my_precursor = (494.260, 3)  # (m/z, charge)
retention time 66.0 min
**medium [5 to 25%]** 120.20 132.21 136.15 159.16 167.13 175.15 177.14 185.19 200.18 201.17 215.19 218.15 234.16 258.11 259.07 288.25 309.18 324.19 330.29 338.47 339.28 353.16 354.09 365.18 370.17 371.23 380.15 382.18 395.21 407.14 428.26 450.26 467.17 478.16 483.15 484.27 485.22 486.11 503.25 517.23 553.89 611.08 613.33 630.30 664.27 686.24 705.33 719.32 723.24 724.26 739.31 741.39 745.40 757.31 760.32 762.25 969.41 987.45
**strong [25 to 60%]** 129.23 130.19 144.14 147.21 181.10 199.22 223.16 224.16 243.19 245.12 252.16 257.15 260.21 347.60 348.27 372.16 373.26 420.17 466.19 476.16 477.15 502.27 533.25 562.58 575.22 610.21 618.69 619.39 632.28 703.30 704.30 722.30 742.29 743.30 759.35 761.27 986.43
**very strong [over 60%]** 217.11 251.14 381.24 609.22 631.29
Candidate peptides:
1. DELHNIQEELIK (prob. 99%)
PTMs: none
Molecular formula: C64H105N17O23
Theoretical neutral mass: 1479.7569 Da
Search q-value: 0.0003
Species: Exaiptasia diaphana
Precursor neutral mass: 1479.758 Da
Stretches of unproven order: D1-E2, E9-L10
Assigned peaks: 147.21 y(1), 217.11 a(2), 245.12 b(2), 260.21 y(2), 380.15 y(6)²⁺, 502.27 y(4), 562.58 y(9)²⁺, 609.22 b(5), 613.33 y(5)-H2O, 631.29 y(5), 632.28 y(5) M+1, 722.30 b(6), 723.24 b(6) M+1, 759.35 y(6), 760.32 y(6) M+1, 986.43 y(8), 987.45 y(8) M+1

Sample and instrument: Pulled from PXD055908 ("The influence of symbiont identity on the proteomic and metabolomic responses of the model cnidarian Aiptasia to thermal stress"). Sample organism: Exaiptasia diaphana. The peptides result from digestion with trypsin. These are HCD spectra acquired on Orbitrap Fusion Lumos. Fragment tolerance: 0.5 m/z.